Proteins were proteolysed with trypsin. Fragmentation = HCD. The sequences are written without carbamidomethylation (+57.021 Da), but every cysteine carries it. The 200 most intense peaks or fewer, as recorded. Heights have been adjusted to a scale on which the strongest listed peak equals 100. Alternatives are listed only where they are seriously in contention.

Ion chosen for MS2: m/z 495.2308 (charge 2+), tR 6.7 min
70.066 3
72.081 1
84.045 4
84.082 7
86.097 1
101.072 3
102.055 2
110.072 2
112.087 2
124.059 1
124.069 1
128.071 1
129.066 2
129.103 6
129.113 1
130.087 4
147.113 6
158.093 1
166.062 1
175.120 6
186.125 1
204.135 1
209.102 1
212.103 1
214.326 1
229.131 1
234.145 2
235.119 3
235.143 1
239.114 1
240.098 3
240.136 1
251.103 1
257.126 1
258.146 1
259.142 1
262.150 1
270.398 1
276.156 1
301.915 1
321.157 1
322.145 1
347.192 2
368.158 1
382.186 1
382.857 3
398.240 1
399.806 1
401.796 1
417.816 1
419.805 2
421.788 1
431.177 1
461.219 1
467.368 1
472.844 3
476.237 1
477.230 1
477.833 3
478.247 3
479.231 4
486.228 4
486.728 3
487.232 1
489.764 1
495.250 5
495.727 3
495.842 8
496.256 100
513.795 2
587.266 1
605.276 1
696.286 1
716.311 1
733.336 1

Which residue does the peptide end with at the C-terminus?
It is lysine (K).

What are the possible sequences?
QQQEEAEK [0.99]

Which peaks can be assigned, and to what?
Imm-E-H2O (84.045); Imm-K-NH3 (84.082); a1 (101.072); Imm-E (102.055); y1-H2O (129.103); y1-NH3 (130.087); y1 (147.113); a2 (229.131); b2-H2O (239.114); b2-NH3 (240.098); b2 (257.126); y2-H2O (258.146); y2 (276.156); y3 (347.192); b3-NH3 (368.158); y4 (476.237); prec-H2O(2+) (486.228); prec-H2O(2+) 13C (486.728); prec-H2O(2+) 13C2 (487.232); y5-H2O (587.266); y5 (605.276); b6-H2O (696.286); y6-NH3 (716.311); y6 (733.336)